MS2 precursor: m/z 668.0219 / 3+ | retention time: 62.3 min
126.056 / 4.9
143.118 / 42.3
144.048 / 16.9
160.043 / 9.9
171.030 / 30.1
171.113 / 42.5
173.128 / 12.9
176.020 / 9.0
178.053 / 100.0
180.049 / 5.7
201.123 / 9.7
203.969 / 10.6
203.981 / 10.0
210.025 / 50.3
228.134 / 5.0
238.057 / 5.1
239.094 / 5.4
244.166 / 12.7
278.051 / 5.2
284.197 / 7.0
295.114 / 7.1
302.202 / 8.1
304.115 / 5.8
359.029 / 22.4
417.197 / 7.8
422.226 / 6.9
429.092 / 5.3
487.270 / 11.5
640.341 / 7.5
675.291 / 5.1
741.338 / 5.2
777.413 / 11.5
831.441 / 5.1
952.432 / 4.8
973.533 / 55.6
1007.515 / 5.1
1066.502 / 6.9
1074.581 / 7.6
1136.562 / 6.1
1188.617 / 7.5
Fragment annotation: y4 (422.226) | y7 (777.413) | y9 (973.533) | y9(2+) (487.270) | y10 (1074.581) | y11 (1188.617) | b2 (171.113) | b3 (284.197) | a2 (143.118) | internal STD (304.115) | internal LSTD (417.197)
Assignment: AVLSTDVQNTPVNLQTSSK
Estimated confidence: strong
PTMs: none
Precursor mass error: +3.0 ppm
Matched intensity: 34%
Bonds covered: 7 of 18
Protein match: PHD finger protein 21A (PHF21A, Q96BD5)
Residues: 167-185

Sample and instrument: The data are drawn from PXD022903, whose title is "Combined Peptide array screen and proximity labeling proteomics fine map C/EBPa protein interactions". Organism of origin: Homo sapiens. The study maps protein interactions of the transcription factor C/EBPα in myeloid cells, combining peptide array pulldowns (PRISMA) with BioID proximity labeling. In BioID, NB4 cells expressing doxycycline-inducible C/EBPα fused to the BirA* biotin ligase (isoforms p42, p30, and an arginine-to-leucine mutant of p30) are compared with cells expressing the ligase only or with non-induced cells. Sample conditions: strain: NB4; material: cells; extract: neutravidin pulldown of biotinylated proteins; method: BioID, label-free DDA, Q Exactive HF-X. The digesting enzyme was trypsin. Peptides were fragmented with HCD.